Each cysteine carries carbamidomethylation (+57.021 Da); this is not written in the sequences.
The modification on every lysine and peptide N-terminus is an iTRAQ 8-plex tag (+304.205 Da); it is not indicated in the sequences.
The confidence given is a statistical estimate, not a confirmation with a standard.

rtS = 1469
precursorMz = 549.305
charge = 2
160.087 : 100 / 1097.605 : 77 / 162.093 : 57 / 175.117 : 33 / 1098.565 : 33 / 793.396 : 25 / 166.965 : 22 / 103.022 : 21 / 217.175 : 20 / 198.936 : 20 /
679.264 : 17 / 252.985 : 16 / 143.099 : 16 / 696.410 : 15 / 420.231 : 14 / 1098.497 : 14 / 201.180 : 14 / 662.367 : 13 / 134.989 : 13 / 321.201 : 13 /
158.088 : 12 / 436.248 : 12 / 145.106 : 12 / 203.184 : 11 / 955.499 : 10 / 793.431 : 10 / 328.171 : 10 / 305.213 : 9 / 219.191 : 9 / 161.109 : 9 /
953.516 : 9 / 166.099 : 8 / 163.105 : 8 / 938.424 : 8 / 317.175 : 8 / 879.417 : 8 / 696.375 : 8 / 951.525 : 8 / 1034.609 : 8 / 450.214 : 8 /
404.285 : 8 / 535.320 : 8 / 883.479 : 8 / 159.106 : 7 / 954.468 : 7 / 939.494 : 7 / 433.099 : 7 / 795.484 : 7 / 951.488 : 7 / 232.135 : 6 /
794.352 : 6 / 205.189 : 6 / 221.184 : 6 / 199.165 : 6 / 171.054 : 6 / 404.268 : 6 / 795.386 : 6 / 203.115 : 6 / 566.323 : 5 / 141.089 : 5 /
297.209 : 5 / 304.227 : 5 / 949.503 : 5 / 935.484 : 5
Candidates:
1. MVISGMR, 90%
Modifications: only the fixed ones; Molecular formula: C39[13C]7H84N13[15N]O12S2; Calculated mass: 1096.6040 Da; Share of listed intensity explained: 18%; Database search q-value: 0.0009; Protein match: Kelch-like protein 7 (Klhl7, Q8BUL5); Residues: 262-268; Order not fixed by the main ion series: S4-M6
Assigned peaks:
175.117	y1
450.214	y4
662.367	y6
436.248	b1
535.320	b2
1097.605	precursor
305.213	cleaved tag

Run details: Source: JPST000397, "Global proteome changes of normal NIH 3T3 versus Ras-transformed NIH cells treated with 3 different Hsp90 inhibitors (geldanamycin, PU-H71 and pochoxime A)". Organism(s): Mus musculus. Recorded for this sample: material: cultured fibroblast cells; time: 24 h treatment; medium: DMEM with 10% fetal bovine serum; mixed in run: normal NIH-3T3 and Ras-transformed NIH-3T3 cells treated with vehicle (DMSO), geldanamycin, PU-H71 or pochoxime A. Enzyme used for proteolysis: trypsin. Acquisition was done on TripleTOF 5600.